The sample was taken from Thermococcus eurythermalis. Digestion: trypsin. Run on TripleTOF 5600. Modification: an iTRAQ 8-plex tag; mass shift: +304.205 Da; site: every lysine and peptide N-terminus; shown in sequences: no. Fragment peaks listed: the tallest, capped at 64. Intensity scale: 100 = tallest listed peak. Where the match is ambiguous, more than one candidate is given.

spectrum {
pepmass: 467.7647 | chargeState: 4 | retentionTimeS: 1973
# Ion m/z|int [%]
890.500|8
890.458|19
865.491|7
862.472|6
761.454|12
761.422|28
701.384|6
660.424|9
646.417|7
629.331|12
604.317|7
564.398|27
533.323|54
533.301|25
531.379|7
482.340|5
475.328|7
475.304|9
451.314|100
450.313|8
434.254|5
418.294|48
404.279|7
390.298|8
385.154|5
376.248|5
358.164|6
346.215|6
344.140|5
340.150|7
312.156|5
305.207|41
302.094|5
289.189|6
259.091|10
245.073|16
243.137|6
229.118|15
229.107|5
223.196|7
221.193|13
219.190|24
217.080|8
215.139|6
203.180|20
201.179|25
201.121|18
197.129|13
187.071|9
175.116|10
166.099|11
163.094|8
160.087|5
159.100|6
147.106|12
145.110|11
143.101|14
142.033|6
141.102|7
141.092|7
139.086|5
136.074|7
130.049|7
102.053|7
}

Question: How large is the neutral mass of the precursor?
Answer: By the relation M = (m/z − 1.00728) × 4, M is 1867.030 Da.

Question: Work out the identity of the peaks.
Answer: 451.31 -> y1; 564.40 -> y2; 865.49 -> y5; 418.29 -> b1; 533.32 -> b2; 646.42 -> b3; 761.42 -> b4; 890.46 -> b5; 390.30 -> a1; 862.47 -> a5; 302.09 -> int(DGE); 102.05 -> immonium E

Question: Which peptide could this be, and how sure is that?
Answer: LDLDEIDGELK
Estimated confidence: near certain, 99%